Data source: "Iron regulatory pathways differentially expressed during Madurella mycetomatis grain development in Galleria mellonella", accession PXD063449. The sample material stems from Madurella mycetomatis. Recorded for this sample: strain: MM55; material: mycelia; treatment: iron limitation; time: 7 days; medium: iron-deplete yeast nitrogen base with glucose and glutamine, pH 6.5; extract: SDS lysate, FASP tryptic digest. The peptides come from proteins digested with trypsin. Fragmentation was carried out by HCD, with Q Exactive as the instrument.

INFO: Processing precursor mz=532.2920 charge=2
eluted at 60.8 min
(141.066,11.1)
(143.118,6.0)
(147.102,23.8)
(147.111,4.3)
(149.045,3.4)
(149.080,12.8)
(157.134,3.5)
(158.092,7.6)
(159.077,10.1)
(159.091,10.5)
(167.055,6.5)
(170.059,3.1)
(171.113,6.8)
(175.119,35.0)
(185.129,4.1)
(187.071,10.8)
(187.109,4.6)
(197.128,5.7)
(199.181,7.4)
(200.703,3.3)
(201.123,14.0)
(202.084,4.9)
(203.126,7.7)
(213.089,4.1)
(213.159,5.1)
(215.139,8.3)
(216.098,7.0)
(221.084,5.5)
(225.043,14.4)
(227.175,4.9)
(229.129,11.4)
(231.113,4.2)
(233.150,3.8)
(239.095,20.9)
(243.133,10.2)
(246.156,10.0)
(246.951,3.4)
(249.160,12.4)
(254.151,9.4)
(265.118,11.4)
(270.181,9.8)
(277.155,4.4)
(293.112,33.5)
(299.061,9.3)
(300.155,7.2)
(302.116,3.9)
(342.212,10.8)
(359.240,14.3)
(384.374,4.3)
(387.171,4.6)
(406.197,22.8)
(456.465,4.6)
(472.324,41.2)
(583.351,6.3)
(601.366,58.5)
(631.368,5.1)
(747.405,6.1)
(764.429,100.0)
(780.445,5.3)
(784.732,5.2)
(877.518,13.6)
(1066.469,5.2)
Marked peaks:
mz,ion
764.43,y6
601.37,y5
472.32,y4
175.12,y1
293.11,YE internal
406.20,IYE internal
359.24,y3
877.52,y7
249.16,IY-CO internal
229.13,y2-NH3
265.12,YE-CO internal
187.07,b2
342.21,y3-NH3
243.13,EL internal
159.08,a2
246.16,y2
215.14,EL-CO internal
158.09,y1-NH3
199.18,LL-CO internal
300.16,b3
583.35,y5-H2O
747.41,y6-NH3
227.18,LL internal
277.16,IY internal
185.13,LA internal
157.13,LA-CO internal
Peptide matches: {"ADIYELLAR": "99%"}
Calculated mass: 1062.5710 Da | Share of listed intensity explained: 64% | Bonds covered: 7 of 8 | Source protein: DNA helicase (MMYC01_204575, A0A175W509) | Species: Madurella mycetomatis | Measured neutral mass: 1062.569 Da | Residues the ladder does not order: A1-D2